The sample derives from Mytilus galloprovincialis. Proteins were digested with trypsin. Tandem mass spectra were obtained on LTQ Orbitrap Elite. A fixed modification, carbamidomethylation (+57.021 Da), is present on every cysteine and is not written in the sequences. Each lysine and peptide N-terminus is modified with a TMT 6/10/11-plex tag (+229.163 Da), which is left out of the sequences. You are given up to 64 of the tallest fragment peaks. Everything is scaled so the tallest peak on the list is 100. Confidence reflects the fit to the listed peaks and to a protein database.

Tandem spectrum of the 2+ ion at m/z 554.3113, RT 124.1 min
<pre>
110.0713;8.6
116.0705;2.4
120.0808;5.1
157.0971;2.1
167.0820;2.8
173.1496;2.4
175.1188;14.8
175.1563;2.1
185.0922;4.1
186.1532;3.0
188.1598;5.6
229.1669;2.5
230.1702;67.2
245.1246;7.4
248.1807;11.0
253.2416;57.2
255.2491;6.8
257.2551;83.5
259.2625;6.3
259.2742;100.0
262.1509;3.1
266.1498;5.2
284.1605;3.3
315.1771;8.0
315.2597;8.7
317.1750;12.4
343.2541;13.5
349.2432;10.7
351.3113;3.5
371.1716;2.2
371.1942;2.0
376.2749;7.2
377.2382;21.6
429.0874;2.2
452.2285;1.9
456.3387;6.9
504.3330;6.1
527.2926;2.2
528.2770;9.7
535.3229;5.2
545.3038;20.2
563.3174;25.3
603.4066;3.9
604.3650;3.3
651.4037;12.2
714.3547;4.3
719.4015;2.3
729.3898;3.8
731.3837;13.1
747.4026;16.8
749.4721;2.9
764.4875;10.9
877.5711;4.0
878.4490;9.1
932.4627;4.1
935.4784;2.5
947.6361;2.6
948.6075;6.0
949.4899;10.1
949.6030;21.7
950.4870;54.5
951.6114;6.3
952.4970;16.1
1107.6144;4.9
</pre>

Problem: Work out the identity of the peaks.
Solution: 175.1188 = y1 +R | 262.1509 = y2 +S | 545.3038 = y5 +PSV | 731.3837 = y6 +W | 377.2382 = b1 +F | 563.3174 = b2 +W | 747.4026 = b4 +PS | 245.1246 = y2-NH3 | 527.2926 = y5-H2O | 528.2770 = y5-NH3 | 714.3547 = y6-NH3 | 729.3898 = b4-H2O | 349.2432 = a1 | 535.3229 = a2 | 1107.6144 = p | 266.1498 = int. PSV-H2O | 284.1605 = int. PSV | 371.1716 = int. WPS | 371.1942 = int. PSVS | 120.0808 = imm(F) | 230.1702 = tag ion

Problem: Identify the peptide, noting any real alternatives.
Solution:
1. FWPSVSR | 99%

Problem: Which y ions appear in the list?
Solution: y1, y2, y5 and y6.

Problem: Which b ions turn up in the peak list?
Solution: b1, b2 and b4.

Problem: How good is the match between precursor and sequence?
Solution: The calculated m/z equals 554.3111; accordingly, the error equals +0.4 ppm.